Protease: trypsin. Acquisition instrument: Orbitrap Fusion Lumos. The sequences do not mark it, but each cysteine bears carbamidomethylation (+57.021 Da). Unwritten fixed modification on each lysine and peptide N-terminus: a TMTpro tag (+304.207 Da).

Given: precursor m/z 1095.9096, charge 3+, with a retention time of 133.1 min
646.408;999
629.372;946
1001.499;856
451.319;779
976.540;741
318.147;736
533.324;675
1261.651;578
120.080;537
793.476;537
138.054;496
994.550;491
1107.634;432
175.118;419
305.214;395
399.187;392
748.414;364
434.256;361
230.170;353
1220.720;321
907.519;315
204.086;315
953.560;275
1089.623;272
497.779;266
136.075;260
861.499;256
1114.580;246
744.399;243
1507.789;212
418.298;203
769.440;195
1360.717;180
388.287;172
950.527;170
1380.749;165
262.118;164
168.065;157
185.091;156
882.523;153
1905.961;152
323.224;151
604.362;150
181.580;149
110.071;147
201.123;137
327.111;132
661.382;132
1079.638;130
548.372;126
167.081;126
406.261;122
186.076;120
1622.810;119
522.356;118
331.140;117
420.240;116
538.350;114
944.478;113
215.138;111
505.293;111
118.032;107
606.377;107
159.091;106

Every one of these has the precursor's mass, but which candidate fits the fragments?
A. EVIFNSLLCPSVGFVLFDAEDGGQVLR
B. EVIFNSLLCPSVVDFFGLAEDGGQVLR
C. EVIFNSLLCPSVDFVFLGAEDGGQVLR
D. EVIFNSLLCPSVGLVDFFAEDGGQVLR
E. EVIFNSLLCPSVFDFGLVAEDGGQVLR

C; EVIFNSLLCPSVDFVFLGAEDGGQVLR. Per candidate, the matched b and y ions number 15 for A, 17 for B, 20 for C, 15 for D and 16 for E.

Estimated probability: 99%
Identified fragments:
- 120.080: immonium F
- 167.081: int(PS-H2O)
- 175.118: y1+
- 185.091: int(PS)
- 201.123: int(SL)
- 262.118: int(FN)
- 305.214: cleaved tag
- 399.187: int(PSVD)
- 406.261: a1+
- 434.256: b1+
- 533.324: b2+
- 629.372: y6+
- 646.408: b3+
- 744.399: y7+
- 793.476: b4+
- 907.519: b5+
- 944.478: y9+
- 976.540: b6-H2O+
- 994.550: b6+
- 1001.499: y10+
- 1079.638: a7+
- 1089.623: b7-H2O+
- 1107.634: b7+
- 1114.580: y11+
- 1220.720: b8+
- 1261.651: y12+
- 1360.717: y13+
- 1380.749: b9+
- 1507.789: y14+
- 1622.810: y15+
- 1905.961: y18+